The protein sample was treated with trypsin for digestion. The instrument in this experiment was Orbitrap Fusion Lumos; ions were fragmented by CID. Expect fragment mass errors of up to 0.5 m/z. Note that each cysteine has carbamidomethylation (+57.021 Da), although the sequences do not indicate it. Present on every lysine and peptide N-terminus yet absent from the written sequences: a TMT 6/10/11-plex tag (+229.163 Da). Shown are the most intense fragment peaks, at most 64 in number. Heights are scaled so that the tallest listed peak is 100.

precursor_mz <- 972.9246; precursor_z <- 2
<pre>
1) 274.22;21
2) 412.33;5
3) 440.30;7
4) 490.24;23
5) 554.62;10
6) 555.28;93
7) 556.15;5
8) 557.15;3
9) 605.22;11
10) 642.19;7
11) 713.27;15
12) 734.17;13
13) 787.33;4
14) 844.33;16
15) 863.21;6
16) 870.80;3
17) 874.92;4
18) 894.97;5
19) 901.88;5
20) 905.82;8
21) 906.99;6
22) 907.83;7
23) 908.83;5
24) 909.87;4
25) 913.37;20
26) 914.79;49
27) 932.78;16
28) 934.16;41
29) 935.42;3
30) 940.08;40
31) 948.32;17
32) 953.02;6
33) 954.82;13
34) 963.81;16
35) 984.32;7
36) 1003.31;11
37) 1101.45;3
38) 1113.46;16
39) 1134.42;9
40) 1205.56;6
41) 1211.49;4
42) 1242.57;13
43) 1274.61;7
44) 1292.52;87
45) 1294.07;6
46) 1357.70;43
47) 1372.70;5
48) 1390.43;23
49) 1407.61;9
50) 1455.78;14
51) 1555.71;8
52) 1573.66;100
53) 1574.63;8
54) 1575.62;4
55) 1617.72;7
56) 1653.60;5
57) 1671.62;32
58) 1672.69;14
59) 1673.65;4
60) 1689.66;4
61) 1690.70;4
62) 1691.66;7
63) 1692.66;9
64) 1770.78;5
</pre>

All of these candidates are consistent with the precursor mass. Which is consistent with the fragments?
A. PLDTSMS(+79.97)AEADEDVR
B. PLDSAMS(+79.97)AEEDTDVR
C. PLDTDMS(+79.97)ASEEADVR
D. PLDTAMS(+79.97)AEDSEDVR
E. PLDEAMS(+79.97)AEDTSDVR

B fits best. A count of matched b and y ions gives 7 for A, 17 for B, 6 for C, 7 for D and 6 for E.

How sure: 0.99
Ions assigned:
* 274.22 = y(2)
* 412.33 = a(2)
* 440.30 = b(2)
* 490.24 = y(4)
* 555.28 = b(3)
* 556.15 = b(3) iso1
* 605.22 = y(5)
* 642.19 = b(4)
* 713.27 = b(5)
* 734.17 = y(6)
* 844.33 = b(6)
* 863.21 = y(7)
* 913.37 = b(7)-H3PO4
* 934.16 = y(8)
* 963.81 = parent-H2O(2+)
* 984.32 = b(8)-H3PO4
* 1003.31 = y(9)-H3PO4
* 1101.45 = y(9)
* 1113.46 = b(9)-H3PO4
* 1134.42 = y(10)-H3PO4
* 1205.56 = y(11)-H3PO4
* 1211.49 = b(9)
* 1242.57 = b(10)-H3PO4
* 1292.52 = y(12)-H3PO4
* 1357.70 = b(11)-H3PO4
* 1390.43 = y(12)
* 1407.61 = y(13)-H3PO4
* 1573.66 = b(13)-H3PO4
* 1574.63 = b(13)-H3PO4 iso1
* 1653.60 = b(13)-H2O
* 1671.62 = b(13)
* 1770.78 = b(14)